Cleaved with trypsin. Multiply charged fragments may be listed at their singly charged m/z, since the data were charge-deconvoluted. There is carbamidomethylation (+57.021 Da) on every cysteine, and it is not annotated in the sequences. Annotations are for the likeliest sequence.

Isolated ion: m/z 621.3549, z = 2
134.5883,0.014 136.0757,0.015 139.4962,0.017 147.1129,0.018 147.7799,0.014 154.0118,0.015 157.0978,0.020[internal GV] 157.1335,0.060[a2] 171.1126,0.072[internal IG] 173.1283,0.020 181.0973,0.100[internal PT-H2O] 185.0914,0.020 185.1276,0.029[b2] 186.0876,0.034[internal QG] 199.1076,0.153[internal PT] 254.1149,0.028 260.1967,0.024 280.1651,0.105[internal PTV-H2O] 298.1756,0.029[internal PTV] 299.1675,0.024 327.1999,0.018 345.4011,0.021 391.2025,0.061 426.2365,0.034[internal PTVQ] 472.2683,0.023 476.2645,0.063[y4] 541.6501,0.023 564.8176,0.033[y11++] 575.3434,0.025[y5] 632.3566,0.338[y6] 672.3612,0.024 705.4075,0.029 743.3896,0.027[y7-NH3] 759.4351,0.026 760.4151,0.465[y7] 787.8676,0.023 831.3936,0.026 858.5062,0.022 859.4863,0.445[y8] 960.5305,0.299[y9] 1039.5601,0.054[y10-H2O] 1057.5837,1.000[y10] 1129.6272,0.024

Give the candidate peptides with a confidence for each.
IAPTVQGVMIGR (firm)

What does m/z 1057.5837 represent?
The ion y10 gives the peak at m/z 1057.5837; it corresponds to the last 10 residues (PTVQGVMIGR), charge 1+.

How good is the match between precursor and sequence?
Error -0.7 ppm vs. calculated m/z 621.3554.

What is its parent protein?
tRNA-dihydrouridine(47) synthase [NAD(P)(+)] (LOC118273146, A0A9R0DA39, Spodoptera frugiperda), residues 480 to 491; number of other genes with the same peptide: 2.

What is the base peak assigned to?
m/z 1057.5837 is identified as y10, representing the last 10 residues (PTVQGVMIGR), charge 1+.